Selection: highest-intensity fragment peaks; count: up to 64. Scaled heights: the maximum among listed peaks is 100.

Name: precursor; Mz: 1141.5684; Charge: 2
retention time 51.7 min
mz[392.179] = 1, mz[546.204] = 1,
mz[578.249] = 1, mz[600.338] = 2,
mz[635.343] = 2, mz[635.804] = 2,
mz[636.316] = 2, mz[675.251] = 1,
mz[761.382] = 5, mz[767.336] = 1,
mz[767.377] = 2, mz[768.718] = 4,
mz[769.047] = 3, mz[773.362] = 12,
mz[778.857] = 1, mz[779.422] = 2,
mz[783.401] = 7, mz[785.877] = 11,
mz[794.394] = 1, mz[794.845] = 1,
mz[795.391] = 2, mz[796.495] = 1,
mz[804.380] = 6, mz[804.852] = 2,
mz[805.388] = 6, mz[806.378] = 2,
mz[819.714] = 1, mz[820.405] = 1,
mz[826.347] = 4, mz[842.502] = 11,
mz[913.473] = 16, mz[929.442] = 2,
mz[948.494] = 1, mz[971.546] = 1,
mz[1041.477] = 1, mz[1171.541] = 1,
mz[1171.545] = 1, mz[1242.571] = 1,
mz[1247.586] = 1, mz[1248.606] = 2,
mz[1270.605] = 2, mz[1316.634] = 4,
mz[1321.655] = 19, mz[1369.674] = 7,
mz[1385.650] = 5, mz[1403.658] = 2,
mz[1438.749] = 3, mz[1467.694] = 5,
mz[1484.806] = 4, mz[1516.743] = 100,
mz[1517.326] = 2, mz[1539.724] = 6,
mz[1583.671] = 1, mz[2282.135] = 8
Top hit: YIQAVHQESDVVPENVDAIR
P(correct): 60%
Other candidates: n/a
Measured neutral mass: 2281.122 Da
Peak annotations: 635.804 -> b11^2 | 913.473 -> y8 | 1171.541 -> b10 | 1270.605 -> b11 | 1369.674 -> b12 | 2282.135 -> prec

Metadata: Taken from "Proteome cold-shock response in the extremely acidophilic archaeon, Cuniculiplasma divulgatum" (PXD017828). Sample source (organism): Cuniculiplasma divulgatum. Recorded for this sample: strain: S5 (JCM 30642T); material: cells; medium: modified DSMZ medium 88. The proteins were cleaved with trypsin.